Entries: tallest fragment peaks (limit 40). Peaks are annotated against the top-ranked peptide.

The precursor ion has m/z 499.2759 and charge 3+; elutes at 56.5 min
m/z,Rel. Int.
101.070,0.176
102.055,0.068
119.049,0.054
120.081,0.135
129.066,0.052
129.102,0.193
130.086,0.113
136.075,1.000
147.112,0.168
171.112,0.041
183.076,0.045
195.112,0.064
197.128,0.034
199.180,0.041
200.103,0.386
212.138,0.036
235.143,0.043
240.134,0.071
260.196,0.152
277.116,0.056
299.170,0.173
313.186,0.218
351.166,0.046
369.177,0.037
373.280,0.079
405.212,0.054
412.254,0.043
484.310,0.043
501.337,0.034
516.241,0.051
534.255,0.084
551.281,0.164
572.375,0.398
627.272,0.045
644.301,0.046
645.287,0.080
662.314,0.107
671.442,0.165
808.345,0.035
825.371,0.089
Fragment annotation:
147.112,y1
260.196,y2
373.280,y3
501.337,y4
572.375,y5
671.442,y6
405.212,b3
534.255,b4
662.314,b5
825.371,b6
129.102,y1-H2O
130.086,y1-NH3
484.310,y4-NH3
240.134,b2-H2O
516.241,b4-H2O
644.301,b5-H2O
645.287,b5-NH3
808.345,b6-NH3
171.112,internal-VA
200.103,internal-AQ
277.116,internal-EF
299.170,internal-VAQ
313.186,internal-AQI
412.254,internal-VAQI
101.070,imm. Q
102.055,imm. E
120.081,imm. F
136.075,imm. Y
Peptide call: KEFEQYVAQIIK (prob. 99%)
Modifications: none
Monoisotopic mass: 1494.8082 Da
Matched intensity: 87%
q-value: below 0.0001

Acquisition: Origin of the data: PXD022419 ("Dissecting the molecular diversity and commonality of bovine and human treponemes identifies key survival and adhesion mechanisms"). Sample details: material: cell pellet. Peptides were produced with trypsin as the protease. MS instrument: Q Exactive.